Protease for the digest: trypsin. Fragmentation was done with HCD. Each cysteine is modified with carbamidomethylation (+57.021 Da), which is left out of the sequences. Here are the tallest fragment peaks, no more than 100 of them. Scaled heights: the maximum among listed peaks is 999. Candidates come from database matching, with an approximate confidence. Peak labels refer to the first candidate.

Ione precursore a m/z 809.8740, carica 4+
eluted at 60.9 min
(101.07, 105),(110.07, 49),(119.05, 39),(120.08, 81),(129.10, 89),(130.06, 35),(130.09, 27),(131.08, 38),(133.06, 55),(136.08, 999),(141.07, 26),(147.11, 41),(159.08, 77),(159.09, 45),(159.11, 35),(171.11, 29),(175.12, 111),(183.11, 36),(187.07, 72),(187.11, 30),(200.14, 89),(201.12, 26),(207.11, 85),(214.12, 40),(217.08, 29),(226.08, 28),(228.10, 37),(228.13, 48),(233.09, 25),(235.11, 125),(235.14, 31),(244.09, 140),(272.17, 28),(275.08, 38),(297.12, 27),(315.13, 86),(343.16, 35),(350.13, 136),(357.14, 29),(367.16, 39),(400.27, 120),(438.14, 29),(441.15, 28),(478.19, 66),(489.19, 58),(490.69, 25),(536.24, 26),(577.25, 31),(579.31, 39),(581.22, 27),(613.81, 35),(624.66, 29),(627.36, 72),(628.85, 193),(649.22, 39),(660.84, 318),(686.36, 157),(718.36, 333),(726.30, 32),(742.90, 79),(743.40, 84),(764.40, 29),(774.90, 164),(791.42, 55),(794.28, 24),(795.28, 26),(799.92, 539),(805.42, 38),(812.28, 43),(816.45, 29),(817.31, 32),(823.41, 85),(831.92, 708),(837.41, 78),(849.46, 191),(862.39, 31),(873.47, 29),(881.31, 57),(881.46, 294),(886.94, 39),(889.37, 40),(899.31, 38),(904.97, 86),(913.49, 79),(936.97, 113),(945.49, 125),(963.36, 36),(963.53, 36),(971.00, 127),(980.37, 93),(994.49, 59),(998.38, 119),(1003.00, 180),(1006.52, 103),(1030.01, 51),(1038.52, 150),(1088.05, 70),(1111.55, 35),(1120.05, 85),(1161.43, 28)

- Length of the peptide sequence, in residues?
  It has 27 residues.

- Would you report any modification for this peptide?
  Yes, the peptide has oxidation on M20.

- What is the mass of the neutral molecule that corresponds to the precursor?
  Mass (neutral) 3235.467 Da, computed as (m/z − 1.00728) × 4.

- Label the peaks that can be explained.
  175.12 = y1, 627.36 = y5, 579.31 = y9++, 660.84 = y10++, 718.36 = y11++, 774.90 = y12++, 831.92 = y13++, 881.46 = y14++, 945.49 = y15++, 1003.00 = y16++, 1038.52 = y17++, 1120.05 = y18++, 159.08 = b2, 489.19 = b5, 649.22 = b6, 812.28 = b7, 899.31 = b8, 998.38 = b9, 1161.43 = b10, 628.85 = y10-CH4SO++, 686.36 = y11-CH4SO++, 742.90 = y12-CH4SO++, 799.92 = y13-CH4SO++, 823.41 = y13-NH3++, 849.46 = y14-CH4SO++, 913.49 = y15-CH4SO++, 936.97 = y15-NH3++, 971.00 = y16-CH4SO++, 994.49 = y16-NH3++, 1006.52 = y17-CH4SO++, 1030.01 = y17-NH3++, 1088.05 = y18-CH4SO++, 1111.55 = y18-NH3++, 141.07 = b2-H2O, 228.10 = b3-H2O, 357.14 = b4-H2O, 794.28 = b7-H2O, 795.28 = b7-NH3, 881.31 = b8-H2O, 980.37 = b9-H2O, 131.08 = a2, 159.11 = int. SV-CO, 187.07 = int. AD, 187.11 = int. SV, 200.14 = int. QV-CO, 207.11 = int. YA-CO, 214.12 = int. VN, 217.08 = int. SE, 226.08 = int. EN-H2O, 228.13 = int. QV, 235.11 = int. YA, 244.09 = int. EN, 275.08 = int. NC, 315.13 = int. ADQ, 343.16 = int. DQV, 350.13 = int. YAD, 438.14 = int. NCY, 478.19 = int. YADQ, 101.07 = Imm-Q, 136.08 = Imm-Y, 743.40 = y12-CH4SO++ iso1

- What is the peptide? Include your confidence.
  ASSENCYSVYADQVNIDYLM[Oxidation]NRPQNLR
Conf.: almost certain

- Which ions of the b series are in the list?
  b2, b5, b6, b7, b8, b9 and b10.

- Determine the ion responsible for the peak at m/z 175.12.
  m/z: 175.12 | Ion: y1 | Description: the last residue (R), charge 1+